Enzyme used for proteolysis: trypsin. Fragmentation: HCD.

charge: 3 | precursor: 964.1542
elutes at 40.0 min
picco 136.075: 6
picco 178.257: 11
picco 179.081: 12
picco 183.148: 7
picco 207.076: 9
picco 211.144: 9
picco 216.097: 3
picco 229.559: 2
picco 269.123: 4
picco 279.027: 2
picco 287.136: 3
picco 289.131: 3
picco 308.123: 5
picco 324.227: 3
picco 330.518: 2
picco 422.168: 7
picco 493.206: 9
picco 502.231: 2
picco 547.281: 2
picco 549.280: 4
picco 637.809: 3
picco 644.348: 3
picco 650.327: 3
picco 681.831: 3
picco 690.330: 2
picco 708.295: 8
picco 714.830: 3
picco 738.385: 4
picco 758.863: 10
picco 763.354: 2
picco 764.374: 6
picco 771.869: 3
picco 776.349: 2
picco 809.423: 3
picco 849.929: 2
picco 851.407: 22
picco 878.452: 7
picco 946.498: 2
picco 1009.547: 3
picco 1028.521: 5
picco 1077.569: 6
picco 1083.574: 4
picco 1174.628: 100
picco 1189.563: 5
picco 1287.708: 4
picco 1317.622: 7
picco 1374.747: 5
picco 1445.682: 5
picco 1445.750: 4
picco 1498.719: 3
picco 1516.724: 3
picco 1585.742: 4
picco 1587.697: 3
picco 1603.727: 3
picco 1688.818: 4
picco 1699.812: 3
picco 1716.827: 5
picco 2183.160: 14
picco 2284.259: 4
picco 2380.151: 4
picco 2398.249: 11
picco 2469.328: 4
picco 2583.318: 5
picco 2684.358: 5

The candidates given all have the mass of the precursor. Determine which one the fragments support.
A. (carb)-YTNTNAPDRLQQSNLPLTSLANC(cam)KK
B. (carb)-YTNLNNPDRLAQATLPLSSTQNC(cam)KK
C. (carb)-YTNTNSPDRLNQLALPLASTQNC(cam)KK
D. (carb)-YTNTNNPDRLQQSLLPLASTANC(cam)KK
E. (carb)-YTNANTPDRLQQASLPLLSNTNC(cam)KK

(carb)-YTNANTPDRLQQASLPLLSNTNC(cam)KK, choice E.

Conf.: 90%
What each peak is:
136.075: Y immonium
179.081: a1
183.148: internal LP-CO
207.076: b1
211.144: internal LP
216.097: internal TN
269.123: internal TNA-H2O
287.136: internal TNA
289.131: internal C(cam)K
308.123: b2
324.227: internal LPL
422.168: b3
493.206: b4
549.280: y4
644.348: y11 2+
650.327: y5
708.295: b6
714.830: b12-NH3 2+
738.385: internal PDRLQQ
758.863: b13 2+
764.374: y6
849.929: b15-H2O 2+
851.407: y7
1077.569: y9
1083.574: y19-NH3 2+
1174.628: y10
1189.563: b10
1287.708: y11
1317.622: b11
1374.747: y12
1445.682: b12
1498.719: b13-H2O
1516.724: b13
1585.742: b14-H2O
1603.727: b14
1699.812: b15-NH3
1716.827: b15
2183.160: y19
2398.249: y21
2469.328: y22
2583.318: y23
2684.358: y24